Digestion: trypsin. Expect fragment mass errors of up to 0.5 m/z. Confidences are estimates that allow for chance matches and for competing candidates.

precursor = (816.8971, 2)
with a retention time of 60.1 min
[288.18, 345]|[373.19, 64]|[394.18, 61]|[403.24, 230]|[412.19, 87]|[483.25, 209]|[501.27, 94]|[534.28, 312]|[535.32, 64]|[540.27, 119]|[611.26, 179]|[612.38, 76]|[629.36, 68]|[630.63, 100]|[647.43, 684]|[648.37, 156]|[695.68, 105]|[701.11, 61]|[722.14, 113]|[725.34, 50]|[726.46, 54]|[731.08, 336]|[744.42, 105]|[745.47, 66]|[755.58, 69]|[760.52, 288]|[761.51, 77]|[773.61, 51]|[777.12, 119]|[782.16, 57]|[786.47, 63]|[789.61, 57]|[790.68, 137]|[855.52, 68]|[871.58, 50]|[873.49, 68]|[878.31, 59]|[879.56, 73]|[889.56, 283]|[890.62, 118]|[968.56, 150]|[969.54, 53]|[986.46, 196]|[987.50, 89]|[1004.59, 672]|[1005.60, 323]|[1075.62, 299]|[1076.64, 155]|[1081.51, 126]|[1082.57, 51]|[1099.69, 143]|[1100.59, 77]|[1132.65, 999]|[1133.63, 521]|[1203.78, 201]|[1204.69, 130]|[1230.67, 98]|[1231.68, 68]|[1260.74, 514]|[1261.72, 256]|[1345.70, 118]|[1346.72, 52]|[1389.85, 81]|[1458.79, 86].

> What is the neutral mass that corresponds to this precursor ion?
From (m/z − 1.00728) × 2 we get 1631.780 Da.

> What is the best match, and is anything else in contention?
  TAAEGAGADEILMDIR (99%)

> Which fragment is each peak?
288.18 -> y2, 403.24 -> y3, 534.28 -> y4, 647.43 -> y5, 760.52 -> y6, 889.56 -> y7, 1004.59 -> y8, 1075.62 -> y9, 1132.65 -> y10, 1203.78 -> y11, 1260.74 -> y12, 1389.85 -> y13, 695.68 -> y13^2, 731.08 -> y14^2, 373.19 -> b4, 501.27 -> b6, 629.36 -> b8, 744.42 -> b9, 873.49 -> b10, 986.46 -> b11, 1099.69 -> b12, 1230.67 -> b13, 1345.70 -> b14, 1458.79 -> b15, 871.58 -> y7-H2O, 722.14 -> y14-H2O^2, 412.19 -> b5-H2O, 483.25 -> b6-H2O, 540.27 -> b7-H2O, 611.26 -> b8-H2O, 726.46 -> b9-H2O, 855.52 -> b10-H2O, 968.56 -> b11-H2O, 1081.51 -> b12-H2O, 535.32 -> y4 M+1, 648.37 -> y5 M+1, 745.47 -> b9 M+1, 761.51 -> y6 M+1, 890.62 -> y7 M+1, 969.54 -> b11-H2O M+1, 987.50 -> b11 M+1, 1005.60 -> y8 M+1, 1076.64 -> y9 M+1, 1082.57 -> b12-H2O M+1, 1100.59 -> b12 M+1, 1133.63 -> y10 M+1, 1204.69 -> y11 M+1, 1231.68 -> b13 M+1, 1261.72 -> y12 M+1, 1346.72 -> b14 M+1

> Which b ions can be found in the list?
b4, b6, b8, b9, b10, b11, b12, b13, b14 and b15.

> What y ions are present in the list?
y2, y3, y4, y5, y6, y7, y8, y9, y10, y11, y12, y13 and y14.